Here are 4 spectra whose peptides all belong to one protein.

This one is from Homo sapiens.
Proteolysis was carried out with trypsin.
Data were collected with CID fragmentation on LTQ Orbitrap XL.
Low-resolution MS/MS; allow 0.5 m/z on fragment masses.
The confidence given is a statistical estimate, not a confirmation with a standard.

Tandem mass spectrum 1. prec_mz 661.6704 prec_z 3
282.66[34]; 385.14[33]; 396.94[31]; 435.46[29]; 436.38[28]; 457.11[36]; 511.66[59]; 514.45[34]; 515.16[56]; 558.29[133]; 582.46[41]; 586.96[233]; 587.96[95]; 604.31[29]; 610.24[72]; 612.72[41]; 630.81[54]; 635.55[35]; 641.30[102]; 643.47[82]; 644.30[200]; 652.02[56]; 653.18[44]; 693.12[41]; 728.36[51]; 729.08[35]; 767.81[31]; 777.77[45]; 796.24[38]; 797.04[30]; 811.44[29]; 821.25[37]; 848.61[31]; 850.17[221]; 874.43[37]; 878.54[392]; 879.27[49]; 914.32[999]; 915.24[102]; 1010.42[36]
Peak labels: y9^2 586.96, y10^2 +L 643.47, y11^2 +V 693.12, y12^2 +A 728.36, y15^2 +GSV 850.17, y16^2 +G 878.54, y17^2 +A 914.32, b10 811.44
Top hit: GVAGGSVAVLC(triox)PYNRKESK
Assignment confidence: 90%

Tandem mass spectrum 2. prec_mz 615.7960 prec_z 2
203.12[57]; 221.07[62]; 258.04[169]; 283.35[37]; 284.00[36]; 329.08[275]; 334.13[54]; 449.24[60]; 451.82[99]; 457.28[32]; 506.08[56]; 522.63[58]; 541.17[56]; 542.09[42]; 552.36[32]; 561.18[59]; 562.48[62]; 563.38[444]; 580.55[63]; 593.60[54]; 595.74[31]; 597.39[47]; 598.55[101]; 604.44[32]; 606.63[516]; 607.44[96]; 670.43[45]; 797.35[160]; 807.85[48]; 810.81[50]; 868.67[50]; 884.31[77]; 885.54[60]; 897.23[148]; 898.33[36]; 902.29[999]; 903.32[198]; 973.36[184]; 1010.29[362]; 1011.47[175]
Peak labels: y2 +DS 221.07, y3 +L 334.13, y5 +KV 561.18, y8 +PDE 902.29, y8^2 451.82, y9 +A 973.36, y10^2 +A 522.63, b3 +ADA 258.04, b4 +A 329.08, b6 +PD 541.17, b9 +EKV 897.23, b10 +L 1010.29, b11^2 +D 563.38, y8-H2O 884.31, parent-H2O^2 606.63, b9 13C 898.33, y8 13C 903.32, b10 13C 1011.47
Top hit: ADAAPDEKVLDS
Assignment confidence: 99%

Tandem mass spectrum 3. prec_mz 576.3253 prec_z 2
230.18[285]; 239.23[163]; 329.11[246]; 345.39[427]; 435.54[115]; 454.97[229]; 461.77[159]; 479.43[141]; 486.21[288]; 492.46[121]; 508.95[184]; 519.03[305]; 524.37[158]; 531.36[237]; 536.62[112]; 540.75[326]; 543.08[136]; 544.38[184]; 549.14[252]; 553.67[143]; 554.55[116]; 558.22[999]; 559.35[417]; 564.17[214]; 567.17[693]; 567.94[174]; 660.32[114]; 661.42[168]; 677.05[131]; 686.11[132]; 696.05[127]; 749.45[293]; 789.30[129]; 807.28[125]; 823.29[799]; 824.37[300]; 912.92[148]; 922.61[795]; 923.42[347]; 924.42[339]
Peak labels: y3 +LGR 345.39, y5 +VD 559.35, y6 +T 660.32, y7 +Y 823.29, y8 +V 922.61, y8^2 461.77, b2 +TK 230.18, b3 +V 329.11, b4 +Y 492.46, b7 +TVD 807.28, b7-H2O 789.30, parent-H2O^2 567.17, y7 13C 824.37, y8 13C 923.42
Top hit: TKVYTVDLGR
Assignment confidence: 99%

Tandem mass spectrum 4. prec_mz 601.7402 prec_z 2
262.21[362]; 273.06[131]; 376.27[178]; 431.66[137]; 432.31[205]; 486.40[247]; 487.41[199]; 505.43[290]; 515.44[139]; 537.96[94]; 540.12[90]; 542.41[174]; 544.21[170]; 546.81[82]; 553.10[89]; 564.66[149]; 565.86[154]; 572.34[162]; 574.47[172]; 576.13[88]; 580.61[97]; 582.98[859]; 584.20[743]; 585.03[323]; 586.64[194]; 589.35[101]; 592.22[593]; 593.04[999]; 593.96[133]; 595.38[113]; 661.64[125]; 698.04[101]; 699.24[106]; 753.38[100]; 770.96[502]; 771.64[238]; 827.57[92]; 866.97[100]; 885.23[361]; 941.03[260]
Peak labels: y2 +SR 262.21, y3 +N 376.27, y4 +E 505.43, y7 +NC(triox)D 885.23, b4 432.31, y6-H2O 753.38, parent-H2O^2 593.04
Top hit: AFVNC(triox)DENSR
Assignment confidence: 90%

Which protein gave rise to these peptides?
Polymeric immunoglobulin receptor (PIGR, P01833).

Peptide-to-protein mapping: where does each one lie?
TKVYTVDLGR (137-146), GVAGGSVAVLCPYNRKESK (361-379), AFVNCDENSR (516-525), ADAAPDEKVLDS (578-589).

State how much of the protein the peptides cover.
Of the 764 residues in the protein, the peptides cover 51, or 7%.